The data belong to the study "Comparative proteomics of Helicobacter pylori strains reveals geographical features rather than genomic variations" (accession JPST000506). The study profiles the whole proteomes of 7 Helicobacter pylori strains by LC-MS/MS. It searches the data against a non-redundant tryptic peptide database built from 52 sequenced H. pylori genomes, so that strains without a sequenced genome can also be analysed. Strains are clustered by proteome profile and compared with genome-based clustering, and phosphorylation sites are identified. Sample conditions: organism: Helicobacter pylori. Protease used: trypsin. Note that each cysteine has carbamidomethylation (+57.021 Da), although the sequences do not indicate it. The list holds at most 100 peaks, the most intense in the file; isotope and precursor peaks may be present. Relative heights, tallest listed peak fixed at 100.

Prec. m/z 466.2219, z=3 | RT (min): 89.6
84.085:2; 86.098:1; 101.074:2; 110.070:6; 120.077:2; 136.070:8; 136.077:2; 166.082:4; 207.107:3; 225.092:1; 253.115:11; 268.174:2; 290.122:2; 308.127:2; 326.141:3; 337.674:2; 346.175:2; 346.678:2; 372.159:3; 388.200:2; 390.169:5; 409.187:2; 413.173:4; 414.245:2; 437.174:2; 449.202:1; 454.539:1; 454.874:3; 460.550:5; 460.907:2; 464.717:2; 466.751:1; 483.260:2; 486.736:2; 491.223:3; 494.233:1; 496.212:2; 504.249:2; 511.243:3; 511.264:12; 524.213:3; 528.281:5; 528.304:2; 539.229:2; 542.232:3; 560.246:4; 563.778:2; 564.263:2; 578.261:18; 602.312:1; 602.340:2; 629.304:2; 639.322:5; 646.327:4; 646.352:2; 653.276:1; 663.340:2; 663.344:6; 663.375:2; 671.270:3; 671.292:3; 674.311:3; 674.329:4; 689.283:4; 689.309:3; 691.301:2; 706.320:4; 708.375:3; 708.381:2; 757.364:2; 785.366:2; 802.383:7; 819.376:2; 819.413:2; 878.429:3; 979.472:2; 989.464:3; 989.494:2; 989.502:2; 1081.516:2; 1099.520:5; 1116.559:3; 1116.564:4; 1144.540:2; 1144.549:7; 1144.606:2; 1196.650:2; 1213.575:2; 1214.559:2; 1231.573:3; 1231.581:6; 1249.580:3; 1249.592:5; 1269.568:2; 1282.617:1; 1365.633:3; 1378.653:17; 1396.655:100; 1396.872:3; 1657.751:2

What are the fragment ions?
253.115 [y2]; 491.223 [y4]; 578.261 [y5]; 706.320 [y6]; 414.245 [b3]; 528.281 [b4]; 346.175 [b5++]; 819.413 [b6]; 504.249 [b8++]; 1144.549 [b9]; 1231.581 [b10]; 560.246 [y5-H2O]; 689.283 [y6-NH3]; 268.174 [b2-NH3]; 511.264 [b4-NH3]; 674.329 [b5-NH3]; 802.383 [b6-NH3]; 989.494 [b8-H2O]; 563.778 [b9-H2O++]; 564.263 [b9-NH3++]; 1213.575 [b10-H2O]; 1214.559 [b10-NH3]; 1116.559 [a9]; 460.550 [p-NH3+++]; 1396.655 [p]; 110.070 [imm. H]; 136.077 [imm. Y]

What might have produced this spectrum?
1. KRENYQSTHSF (99%)

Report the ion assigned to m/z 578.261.
m/z 578.261 is y5: the last 5 residues (STHSF), charge 1+.

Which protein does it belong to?
Hydrogenase/urease maturation factor HypB (hypB, O25560, Helicobacter pylori), residues 232 to 242.

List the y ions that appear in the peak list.
y2, y4, y5 and y6.